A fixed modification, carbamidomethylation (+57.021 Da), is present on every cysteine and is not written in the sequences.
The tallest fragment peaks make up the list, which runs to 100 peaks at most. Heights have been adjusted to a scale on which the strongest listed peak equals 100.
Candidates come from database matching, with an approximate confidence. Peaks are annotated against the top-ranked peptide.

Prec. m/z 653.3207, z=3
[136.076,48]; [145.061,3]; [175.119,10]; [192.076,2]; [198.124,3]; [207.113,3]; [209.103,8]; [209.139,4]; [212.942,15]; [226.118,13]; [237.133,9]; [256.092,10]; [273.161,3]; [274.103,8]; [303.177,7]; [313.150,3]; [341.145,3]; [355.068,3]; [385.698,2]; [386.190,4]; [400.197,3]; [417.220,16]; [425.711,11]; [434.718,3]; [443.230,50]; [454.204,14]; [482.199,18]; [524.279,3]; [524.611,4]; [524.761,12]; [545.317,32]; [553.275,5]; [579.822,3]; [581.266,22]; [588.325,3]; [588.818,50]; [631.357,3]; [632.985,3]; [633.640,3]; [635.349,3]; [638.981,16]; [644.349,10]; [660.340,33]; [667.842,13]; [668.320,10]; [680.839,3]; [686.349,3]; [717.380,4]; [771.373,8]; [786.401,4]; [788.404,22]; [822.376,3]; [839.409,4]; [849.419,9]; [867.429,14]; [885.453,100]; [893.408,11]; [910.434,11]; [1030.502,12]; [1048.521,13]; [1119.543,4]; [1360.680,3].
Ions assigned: y8 (885.453); y8++ (443.230); imm Y (136.076); y6 (660.340); y5 (545.317); b6 (581.266); y7 (788.404); b5 (482.199); y4 (417.220); a5 (454.204); int. PQ (226.118); y9 (1048.521); y9-H2O (1030.502); y9++ (524.761); b9-NH3 (893.408); b9 (910.434); b3-H2O (256.092); y1 (175.119); int. HV (237.133); b3 (274.103); b14++ (771.373); int. AH (209.103); y3 (303.177); a6 (553.275); int. HV-CO (209.139); y7-NH3++ (386.190); y10 (1119.543); y5++ (273.161); y12-NH3++ (680.839); y8-NH3++ (434.718); b2 (145.061); b8-NH3 (822.376); int. PQ-CO (198.124); int. PQD (341.145); y4-NH3 (400.197); y7-H2O++ (385.698)
Match: GSEAHVSK(carb)AYPQDKNAGR (confidence 90%)
Modifications: carbamylation on K8; Chemical formula: C81H128N28O29; Calculated monoisotopic mass: 1956.9402 Da; Precursor error: +0.0 ppm; Bonds covered: 13 of 17; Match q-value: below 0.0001; From protein: RRM domain-containing protein (DPMN_128758, A0A9D4H026); Location: 189-206; Taxon: Dreissena polymorpha; Precursor neutral mass: 1956.940 Da

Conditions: The sample under study is from Dreissena polymorpha. Enzyme: trypsin. The instrument was Q Exactive HF.